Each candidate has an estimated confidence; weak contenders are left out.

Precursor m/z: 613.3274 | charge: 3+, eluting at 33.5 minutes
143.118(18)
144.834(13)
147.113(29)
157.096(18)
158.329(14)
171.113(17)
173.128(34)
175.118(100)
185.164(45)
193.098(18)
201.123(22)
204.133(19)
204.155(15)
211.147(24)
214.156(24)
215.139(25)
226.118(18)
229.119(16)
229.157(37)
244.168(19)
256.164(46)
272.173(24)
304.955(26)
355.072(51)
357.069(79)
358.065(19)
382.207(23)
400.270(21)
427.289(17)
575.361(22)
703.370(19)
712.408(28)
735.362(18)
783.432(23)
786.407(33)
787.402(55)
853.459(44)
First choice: VGVIGYGSQGHAHSLSLR [very likely, 90%]
Modifications: none
Formula: C80H128N26O24
Share of listed intensity explained: 22%
Backbone bonds with an ion: 6 of 17
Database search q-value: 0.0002
Order not shown by the fragments: V1-G2, G5-H11, H13-L17
Fragment assignments: 157.096 -> b2 | 175.118 -> y1 | 256.164 -> b3 | 712.408 -> y6 | 735.362 -> y14++ | 783.432 -> y7

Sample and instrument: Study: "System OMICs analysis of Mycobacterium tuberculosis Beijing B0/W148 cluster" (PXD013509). Organism: Mycobacterium tuberculosis. Sample details: material: cells; medium: Middlebrook 7H9 with OADC; extract: whole-cell lysate, in-gel trypsin digest. Proteins were digested with trypsin. Note that the instrument was Q Exactive.